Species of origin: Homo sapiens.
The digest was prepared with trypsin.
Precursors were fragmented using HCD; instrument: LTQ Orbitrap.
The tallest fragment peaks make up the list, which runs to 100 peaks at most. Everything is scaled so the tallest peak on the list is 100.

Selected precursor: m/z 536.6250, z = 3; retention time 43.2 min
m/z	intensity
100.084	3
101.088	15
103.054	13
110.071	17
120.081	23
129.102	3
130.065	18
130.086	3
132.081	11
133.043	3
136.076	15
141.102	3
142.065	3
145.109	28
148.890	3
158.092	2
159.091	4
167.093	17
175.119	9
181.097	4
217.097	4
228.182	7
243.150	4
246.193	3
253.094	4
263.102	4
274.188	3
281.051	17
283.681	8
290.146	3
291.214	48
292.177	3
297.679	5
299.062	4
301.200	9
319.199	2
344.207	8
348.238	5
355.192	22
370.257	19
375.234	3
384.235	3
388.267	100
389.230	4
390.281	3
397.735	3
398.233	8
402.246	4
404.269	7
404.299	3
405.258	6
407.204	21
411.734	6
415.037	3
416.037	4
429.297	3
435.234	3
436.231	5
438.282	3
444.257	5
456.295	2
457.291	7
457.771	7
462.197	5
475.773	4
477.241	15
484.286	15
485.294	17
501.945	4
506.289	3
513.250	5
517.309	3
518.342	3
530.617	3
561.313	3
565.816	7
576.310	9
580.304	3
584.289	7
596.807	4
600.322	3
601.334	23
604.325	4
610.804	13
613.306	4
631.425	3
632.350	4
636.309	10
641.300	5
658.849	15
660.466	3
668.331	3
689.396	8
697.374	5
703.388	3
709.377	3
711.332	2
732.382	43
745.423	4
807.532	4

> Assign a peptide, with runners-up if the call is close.
(itraq4)-FDAYC(cam)FK(itraq4)PK(itraq4), 0.99

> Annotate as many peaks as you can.
120.081,imm F
133.043,imm C(cam)
136.076,imm Y
145.109,cleaved tag
274.188,y1-NH3+
291.214,y1+
292.177,b1+
370.257,y2-H2O+
388.267,y2+
404.269,y4++
407.204,b2+
475.773,y5-NH3++
484.286,y5++
530.617,prec-H2O+++
565.816,y6++
580.304,C(cam)FK(itraq4) internal
601.334,y7++
610.804,b7++
613.306,a4+
641.300,b4+
658.849,y8++
660.466,y3+
807.532,y4+